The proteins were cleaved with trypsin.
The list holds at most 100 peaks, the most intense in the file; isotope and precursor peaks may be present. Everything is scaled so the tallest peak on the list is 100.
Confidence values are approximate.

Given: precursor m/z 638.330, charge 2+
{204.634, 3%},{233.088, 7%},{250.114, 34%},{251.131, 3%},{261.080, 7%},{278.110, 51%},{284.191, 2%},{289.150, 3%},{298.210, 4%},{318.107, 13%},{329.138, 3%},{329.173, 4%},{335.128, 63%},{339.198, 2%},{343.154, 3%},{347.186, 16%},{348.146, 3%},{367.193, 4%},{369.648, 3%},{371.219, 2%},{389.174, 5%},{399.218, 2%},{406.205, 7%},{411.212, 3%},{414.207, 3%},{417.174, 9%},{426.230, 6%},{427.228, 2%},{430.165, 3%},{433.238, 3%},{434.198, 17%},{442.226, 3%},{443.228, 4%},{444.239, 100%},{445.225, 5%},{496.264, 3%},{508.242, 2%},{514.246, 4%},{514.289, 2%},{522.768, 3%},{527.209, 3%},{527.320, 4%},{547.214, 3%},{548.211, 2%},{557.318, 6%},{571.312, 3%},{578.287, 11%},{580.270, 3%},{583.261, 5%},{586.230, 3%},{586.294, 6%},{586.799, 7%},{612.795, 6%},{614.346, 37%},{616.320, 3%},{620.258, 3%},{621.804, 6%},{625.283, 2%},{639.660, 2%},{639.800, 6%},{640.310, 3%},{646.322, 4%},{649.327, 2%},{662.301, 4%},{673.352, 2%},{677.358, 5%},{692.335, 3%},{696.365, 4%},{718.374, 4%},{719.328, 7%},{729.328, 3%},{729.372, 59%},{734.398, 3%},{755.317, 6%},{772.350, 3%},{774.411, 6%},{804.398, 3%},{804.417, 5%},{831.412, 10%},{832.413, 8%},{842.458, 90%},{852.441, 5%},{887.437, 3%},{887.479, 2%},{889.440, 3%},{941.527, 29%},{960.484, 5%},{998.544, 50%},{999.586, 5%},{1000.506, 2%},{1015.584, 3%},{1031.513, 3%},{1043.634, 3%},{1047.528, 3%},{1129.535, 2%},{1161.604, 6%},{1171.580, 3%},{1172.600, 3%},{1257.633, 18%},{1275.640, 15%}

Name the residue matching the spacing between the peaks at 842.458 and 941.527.
Peak-to-peak difference 99.069; matches valine (V), residue mass 99.068.

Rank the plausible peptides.
NYGVIDGIPEAK, 99%

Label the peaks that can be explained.
250.114 a2; 261.080 b2-NH3; 278.110 b2; 318.107 b3-NH3; 329.173 y3-H2O; 335.128 b3; 347.186 y3; 399.218 internal IDGI; 406.205 a4; 417.174 b4-NH3; 426.230 y4-H2O; 433.238 internal YGVI; 434.198 b4; 444.239 y4; 557.318 y5; 614.346 y6; 662.301 b6; 719.328 b7; 729.372 y7; 842.458 y8; 941.527 y9; 998.544 y10; 1129.535 b11; 1161.604 y11; 1275.640 precursor

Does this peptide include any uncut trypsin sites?
Zero.

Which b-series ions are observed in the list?
b2, b3, b4, b6, b7 and b11.